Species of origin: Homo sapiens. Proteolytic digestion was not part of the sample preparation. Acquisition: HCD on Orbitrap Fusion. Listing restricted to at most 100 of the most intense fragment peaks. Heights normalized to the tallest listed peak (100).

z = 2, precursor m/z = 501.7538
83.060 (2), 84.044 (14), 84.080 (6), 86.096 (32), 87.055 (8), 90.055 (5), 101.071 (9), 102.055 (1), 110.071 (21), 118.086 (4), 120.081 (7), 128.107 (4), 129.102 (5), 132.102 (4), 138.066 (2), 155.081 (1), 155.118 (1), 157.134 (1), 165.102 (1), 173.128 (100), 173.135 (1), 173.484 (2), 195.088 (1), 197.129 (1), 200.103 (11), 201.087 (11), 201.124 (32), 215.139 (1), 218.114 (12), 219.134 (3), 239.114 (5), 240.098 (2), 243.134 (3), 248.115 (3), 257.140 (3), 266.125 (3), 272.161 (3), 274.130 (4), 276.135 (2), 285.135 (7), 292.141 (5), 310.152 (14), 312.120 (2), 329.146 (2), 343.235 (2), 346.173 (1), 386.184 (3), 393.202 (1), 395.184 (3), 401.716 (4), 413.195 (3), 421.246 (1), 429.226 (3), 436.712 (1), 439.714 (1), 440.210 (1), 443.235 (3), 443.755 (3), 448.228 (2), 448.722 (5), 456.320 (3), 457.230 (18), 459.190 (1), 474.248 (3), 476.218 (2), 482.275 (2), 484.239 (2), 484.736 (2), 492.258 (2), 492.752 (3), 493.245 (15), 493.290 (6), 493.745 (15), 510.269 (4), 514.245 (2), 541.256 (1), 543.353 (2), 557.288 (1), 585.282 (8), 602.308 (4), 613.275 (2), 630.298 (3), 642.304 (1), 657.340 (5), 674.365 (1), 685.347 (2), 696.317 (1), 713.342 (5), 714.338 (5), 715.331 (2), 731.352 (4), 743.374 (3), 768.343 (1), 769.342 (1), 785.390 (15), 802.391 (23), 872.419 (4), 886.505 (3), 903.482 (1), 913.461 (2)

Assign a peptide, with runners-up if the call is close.
SLATHFQQA
Posterior probability: 0.99

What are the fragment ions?
90.055: y(1) +A | 218.114: y(2) +Q | 346.173: y(3) +Q | 493.245: y(4) +F | 630.298: y(5) +H | 731.352: y(6) +T | 802.391: y(7) +A | 201.124: b(2) +SL | 272.161: b(3) +A | 510.269: b(5) +TH | 657.340: b(6) +F | 785.390: b(7) +Q | 393.202: b(7) 2+ | 913.461: b(8) +Q | 457.230: b(8) 2+ | 200.103: y(2)-H2O | 201.087: y(2)-NH3 | 329.146: y(3)-NH3 | 476.218: y(4)-NH3 | 613.275: y(5)-NH3 | 713.342: y(6)-H2O | 492.258: b(5)-H2O | 448.228: b(8)-H2O 2+ | 448.722: b(8)-NH3 2+ | 173.128: a(2) | 482.275: a(5) | 492.752: precursor-H2O 2+ | 239.114: internal TH | 257.140: internal HF-CO | 276.135: internal FQ | 285.135: internal HF | 292.141: internal ATH-H2O | 310.152: internal ATH | 386.184: internal THF | 413.195: internal HFQ | 514.245: internal THFQ | 541.256: internal HFQQ | 84.044: imm. Q-NH3 | 86.096: imm. L/I | 101.071: imm. Q | 110.071: imm. H | 120.081: imm. F
Probably mixed in: KTILSNQTV, charge 2, m/z 502.29; its peaks: 118.086: y(1) | 219.134: y(2) | 343.235: b(3) | 456.320: b(4) | 543.353: b(5) | 886.505: b(8)